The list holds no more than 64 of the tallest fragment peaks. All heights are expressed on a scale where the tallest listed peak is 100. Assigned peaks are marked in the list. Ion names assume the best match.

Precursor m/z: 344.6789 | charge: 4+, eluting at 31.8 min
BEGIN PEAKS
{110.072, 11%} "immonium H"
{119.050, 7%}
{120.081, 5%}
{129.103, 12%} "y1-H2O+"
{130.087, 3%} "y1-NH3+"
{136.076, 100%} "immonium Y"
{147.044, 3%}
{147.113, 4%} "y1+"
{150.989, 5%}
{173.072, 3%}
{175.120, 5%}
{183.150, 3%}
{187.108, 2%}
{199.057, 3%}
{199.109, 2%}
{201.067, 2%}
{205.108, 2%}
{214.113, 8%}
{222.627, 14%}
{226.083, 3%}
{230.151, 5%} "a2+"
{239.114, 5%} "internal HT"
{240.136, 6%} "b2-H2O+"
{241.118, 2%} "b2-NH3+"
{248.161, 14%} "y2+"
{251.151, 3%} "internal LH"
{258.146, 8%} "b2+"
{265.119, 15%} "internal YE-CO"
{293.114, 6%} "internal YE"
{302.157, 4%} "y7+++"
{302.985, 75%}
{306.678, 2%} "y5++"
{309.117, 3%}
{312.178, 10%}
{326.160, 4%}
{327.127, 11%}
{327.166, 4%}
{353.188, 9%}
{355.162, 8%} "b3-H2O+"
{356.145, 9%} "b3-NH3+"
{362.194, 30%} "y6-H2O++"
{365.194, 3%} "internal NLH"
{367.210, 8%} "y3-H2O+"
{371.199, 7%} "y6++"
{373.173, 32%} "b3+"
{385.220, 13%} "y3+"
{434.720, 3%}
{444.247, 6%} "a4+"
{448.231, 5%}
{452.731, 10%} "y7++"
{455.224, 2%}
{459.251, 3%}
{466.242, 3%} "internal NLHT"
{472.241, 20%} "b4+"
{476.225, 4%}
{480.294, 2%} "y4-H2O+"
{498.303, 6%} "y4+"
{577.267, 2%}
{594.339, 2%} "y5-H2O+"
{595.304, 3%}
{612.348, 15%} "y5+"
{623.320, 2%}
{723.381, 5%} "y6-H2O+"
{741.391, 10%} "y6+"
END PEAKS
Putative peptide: KEDVYENLHTK, 99%
Elemental formula: C60H94N16O21; Calculated monoisotopic mass: 1374.6779 Da; Mass error: +6.2 ppm; Explained intensity: 65%; Bonds covered: 9 of 10; Order not shown by the fragments: K1-E2

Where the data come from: Sample from Homo sapiens. Fragmentation technique: HCD.